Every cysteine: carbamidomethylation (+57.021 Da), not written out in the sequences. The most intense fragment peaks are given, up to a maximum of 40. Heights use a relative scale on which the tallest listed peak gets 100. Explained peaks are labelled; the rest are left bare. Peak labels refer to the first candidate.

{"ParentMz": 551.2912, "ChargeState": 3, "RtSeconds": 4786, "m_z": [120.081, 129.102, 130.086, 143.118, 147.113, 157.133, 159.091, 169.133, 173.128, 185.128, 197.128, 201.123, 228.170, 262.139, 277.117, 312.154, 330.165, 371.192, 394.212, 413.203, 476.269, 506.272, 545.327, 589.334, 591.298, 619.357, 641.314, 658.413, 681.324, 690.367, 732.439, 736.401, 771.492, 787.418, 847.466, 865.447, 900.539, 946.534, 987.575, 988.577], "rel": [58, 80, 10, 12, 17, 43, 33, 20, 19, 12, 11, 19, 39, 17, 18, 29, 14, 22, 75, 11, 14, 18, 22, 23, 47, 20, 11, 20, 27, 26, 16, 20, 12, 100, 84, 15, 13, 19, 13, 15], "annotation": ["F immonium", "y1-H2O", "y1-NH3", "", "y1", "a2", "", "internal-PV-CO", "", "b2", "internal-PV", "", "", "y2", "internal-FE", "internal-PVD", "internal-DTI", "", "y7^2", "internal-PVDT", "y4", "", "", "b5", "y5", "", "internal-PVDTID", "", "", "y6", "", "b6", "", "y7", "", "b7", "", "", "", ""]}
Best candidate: AIKFEFEPVDTIDK
Confidence in the match: confident, 99%
PTMs: none; Chemical formula: C77H118N16O24; Precursor mass error: +0.8 ppm; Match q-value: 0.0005; Order taken from the database: A1-I2, K3-E5, T11-I12

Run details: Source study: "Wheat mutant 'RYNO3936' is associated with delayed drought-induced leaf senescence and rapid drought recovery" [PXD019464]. The material is from Triticum aestivum. The protease here was trypsin. MS used: Orbitrap Fusion.